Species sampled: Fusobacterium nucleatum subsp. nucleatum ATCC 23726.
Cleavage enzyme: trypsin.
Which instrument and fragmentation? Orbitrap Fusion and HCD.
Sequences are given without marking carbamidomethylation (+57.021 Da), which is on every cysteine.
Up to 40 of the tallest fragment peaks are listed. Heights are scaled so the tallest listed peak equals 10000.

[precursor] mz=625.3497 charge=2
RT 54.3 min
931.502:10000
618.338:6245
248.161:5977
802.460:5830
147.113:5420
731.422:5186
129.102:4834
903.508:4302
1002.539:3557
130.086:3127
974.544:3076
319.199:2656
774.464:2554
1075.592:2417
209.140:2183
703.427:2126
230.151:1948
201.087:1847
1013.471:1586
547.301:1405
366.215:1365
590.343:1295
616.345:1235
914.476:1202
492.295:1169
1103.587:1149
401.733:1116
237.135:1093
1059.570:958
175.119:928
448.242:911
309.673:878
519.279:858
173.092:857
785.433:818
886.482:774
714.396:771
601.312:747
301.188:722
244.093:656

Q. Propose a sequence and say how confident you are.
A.
1. RYLNALAEATK (firm)

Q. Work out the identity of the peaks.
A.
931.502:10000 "b8"
618.338:6245 "b5"
248.161:5977 "y2"
802.460:5830 "b7"
147.113:5420 "y1"
731.422:5186 "b6"
129.102:4834 "y1-H2O"
903.508:4302 "a8"
1002.539:3557 "b9"
130.086:3127 "y1-NH3"
974.544:3076 "a9"
319.199:2656 "y3"
774.464:2554 "a7"
1075.592:2417 "a10"
209.140:2183 "none"
703.427:2126 "a6"
230.151:1948 "y2-H2O"
201.087:1847 "internal-AE"
1013.471:1586 "none"
547.301:1405 "b4"
366.215:1365 "b6++"
590.343:1295 "a5"
616.345:1235 "precursor-H2O++"
914.476:1202 "b8-NH3"
492.295:1169 "none"
1103.587:1149 "b10"
401.733:1116 "b7++"
237.135:1093 "none"
1059.570:958 "none"
175.119:928 "none"
448.242:911 "y4"
309.673:878 "b5++"
519.279:858 "y5"
173.092:857 "internal-AT"
785.433:818 "b7-NH3"
886.482:774 "none"
714.396:771 "b6-NH3"
601.312:747 "b5-NH3"
301.188:722 "y3-H2O"
244.093:656 "none"

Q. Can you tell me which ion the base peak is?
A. mz=931.502; ion=b8; description=the first 8 residues (RYLNALAE), charge 1+